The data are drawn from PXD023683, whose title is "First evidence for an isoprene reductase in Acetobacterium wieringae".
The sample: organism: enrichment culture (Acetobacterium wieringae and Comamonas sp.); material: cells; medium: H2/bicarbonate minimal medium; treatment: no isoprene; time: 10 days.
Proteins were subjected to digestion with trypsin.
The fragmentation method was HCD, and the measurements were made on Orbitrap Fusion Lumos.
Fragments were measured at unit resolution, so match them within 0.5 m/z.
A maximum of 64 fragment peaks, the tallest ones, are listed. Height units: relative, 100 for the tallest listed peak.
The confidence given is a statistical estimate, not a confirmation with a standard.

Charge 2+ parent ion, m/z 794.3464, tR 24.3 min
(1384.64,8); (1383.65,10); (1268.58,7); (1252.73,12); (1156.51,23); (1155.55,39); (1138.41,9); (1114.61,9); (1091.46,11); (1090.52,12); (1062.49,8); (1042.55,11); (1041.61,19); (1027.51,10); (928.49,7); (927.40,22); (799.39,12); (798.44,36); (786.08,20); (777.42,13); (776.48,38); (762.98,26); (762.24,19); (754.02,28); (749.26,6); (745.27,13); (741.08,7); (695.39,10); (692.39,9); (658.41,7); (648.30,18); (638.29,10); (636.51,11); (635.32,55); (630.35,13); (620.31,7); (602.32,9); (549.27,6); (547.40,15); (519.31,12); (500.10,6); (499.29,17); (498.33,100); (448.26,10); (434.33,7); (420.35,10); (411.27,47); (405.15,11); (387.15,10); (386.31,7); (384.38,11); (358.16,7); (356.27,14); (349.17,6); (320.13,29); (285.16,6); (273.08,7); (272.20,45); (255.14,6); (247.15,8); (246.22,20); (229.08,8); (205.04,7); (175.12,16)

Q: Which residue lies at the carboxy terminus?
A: Arginine (R)

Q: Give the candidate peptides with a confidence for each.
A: GM[Oxidation]DINNEYHPEPR (99%)

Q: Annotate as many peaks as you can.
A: 498.33 [y4] | 635.32 [y5] | 272.20 [y2] | 1155.55 [y9] | 798.44 [y6] | 320.13 [b3] | 1156.51 [y9 iso1] | 927.40 [y7] | 1041.61 [y8] | 499.29 [y4 iso1] | 175.12 [y1] | 547.40 [b5] | 799.39 [y6 iso1] | 519.31 [a5] | 1090.52 [b9] | 1042.55 [y8 iso1] | 405.15 [a4] | 636.51 [y5 iso1] | 1383.65 [y11] | 692.39 [y11^2+] | 1062.49 [a9] | 1384.64 [y11 iso1] | 928.49 [y7 iso1] | 205.04 [b2] | 1268.58 [y10] | 255.14 [y2-NH3]

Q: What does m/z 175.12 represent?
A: Peak at m/z 175.12, assigned y1: the last residue (R), charge 1+.